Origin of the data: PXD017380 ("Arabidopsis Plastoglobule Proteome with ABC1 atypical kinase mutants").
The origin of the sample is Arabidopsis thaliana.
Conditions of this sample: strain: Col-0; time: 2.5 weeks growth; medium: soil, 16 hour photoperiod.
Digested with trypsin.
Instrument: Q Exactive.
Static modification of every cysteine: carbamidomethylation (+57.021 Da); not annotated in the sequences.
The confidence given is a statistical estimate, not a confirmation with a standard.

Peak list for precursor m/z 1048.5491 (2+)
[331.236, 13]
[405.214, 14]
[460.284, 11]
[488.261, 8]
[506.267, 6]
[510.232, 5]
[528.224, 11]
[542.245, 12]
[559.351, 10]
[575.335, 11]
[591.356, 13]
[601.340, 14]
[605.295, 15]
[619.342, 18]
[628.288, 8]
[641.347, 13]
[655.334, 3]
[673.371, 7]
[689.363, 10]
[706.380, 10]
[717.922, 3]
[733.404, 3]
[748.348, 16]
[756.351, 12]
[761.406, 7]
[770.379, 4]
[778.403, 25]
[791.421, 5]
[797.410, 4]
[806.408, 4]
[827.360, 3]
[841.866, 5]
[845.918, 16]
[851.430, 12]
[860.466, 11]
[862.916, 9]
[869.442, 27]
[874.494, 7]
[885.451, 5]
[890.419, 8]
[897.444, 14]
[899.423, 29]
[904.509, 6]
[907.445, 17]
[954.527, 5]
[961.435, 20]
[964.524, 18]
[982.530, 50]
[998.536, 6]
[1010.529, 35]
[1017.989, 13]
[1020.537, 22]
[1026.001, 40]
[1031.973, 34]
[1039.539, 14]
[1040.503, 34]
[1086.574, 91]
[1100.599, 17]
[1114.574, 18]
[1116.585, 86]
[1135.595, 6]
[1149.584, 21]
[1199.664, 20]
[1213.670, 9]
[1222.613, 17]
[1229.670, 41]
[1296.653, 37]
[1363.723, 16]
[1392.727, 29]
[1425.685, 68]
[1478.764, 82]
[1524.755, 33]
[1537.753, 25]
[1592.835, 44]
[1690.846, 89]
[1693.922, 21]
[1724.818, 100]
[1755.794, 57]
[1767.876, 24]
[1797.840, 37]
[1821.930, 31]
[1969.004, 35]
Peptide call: none found